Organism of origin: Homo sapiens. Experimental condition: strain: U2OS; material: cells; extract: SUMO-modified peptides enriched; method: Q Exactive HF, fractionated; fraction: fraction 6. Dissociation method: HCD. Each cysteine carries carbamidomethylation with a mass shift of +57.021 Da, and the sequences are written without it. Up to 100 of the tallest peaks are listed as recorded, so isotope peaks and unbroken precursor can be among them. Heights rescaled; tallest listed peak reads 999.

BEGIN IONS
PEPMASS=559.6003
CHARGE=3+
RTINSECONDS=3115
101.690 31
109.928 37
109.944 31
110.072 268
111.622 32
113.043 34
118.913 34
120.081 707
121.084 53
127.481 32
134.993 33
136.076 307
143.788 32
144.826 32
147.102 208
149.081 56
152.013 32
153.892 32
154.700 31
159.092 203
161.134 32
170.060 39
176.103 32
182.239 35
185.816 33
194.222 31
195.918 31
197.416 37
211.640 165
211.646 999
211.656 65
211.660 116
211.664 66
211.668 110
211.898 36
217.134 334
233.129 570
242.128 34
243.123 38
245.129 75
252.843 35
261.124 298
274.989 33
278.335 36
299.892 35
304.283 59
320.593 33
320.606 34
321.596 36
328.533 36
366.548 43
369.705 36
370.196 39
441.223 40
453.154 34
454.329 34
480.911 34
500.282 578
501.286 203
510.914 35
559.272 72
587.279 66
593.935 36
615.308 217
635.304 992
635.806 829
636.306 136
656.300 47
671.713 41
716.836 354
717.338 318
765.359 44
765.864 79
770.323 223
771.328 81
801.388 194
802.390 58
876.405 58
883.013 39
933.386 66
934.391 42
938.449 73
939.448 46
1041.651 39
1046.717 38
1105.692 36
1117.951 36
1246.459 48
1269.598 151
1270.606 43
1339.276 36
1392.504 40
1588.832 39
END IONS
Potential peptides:
  FPYPSFHWDPIRD (confidence 99%)
PTMs: none; Theoretical neutral mass: 1675.7783 Da; Bond coverage: 7 of 12; Neutral mass: 1675.779 Da; Order not shown by the fragments: P4-F6, P10-D13
Peak assignments: y4 (500.282); y5 (615.308); y6 (801.388); y7 (938.449); y10 (1269.598); y10 2+ (635.304); y11 2+ (716.836); y12 2+ (765.359); b2 (245.129); b7 (876.405); y4-NH3 2+ (242.128); a2 (217.134); internal PY-CO (233.129); internal PY (261.124); internal PSFHWD (770.323); imm. H (110.072); imm. F (120.081); imm. Y (136.076); imm. W (159.092); imm. F isotope (121.084); y4 isotope (501.286); y10 2+ isotope (635.806); y10 2+ 2nd isotope (636.306); y11 2+ isotope (717.338); y12 2+ isotope (765.864); internal PSFHWD isotope (771.328); y6 isotope (802.390); y7 isotope (939.448); y10 isotope (1270.606)